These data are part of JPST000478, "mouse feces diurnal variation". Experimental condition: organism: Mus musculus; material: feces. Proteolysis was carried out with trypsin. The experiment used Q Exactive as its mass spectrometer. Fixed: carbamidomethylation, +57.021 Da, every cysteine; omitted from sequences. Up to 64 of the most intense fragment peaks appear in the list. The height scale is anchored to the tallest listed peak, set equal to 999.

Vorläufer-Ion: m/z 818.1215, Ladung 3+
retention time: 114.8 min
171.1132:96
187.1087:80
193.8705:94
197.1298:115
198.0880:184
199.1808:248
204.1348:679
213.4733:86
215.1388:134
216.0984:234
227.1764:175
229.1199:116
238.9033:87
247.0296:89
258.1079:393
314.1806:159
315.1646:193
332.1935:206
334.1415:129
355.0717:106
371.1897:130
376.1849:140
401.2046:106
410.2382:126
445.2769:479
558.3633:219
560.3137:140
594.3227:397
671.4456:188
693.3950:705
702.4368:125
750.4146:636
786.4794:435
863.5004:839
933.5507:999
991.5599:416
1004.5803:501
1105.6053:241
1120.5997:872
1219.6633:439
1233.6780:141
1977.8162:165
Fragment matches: 204.1348: y2, 332.1935: y3, 445.2769: y4, 558.3633: y5, 671.4456: y6, 786.4794: y7, 933.5507: y8, 1004.5803: y9, 1219.6633: y11, 227.1764: b2, 594.3227: b5, 693.3950: b6, 750.4146: b7, 863.5004: b8, 991.5599: b9, 1120.5997: b10, 1233.6780: b11, 187.1087: y2-NH3, 314.1806: y3-H2O, 315.1646: y3-NH3, 199.1808: a2, 171.1132: internal GL, 197.1298: internal IT-H2O, 198.0880: internal NT-H2O, 215.1388: internal IT, 216.0984: internal NT, 229.1199: internal EV, 258.1079: internal QE, 334.1415: internal AFD, 376.1849: internal FDL
Interpretation: LITHEVGLQEINTAFDLLLQGK (almost certain)
Modified residues: none
Formula: C111H182N28O34
Precursor error: +2.2 ppm
Matched intensity: 88%
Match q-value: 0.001
Neutral mass: 2451.343 Da
Order not fixed by the main ion series: T3-E5, N12-T13, G21-K22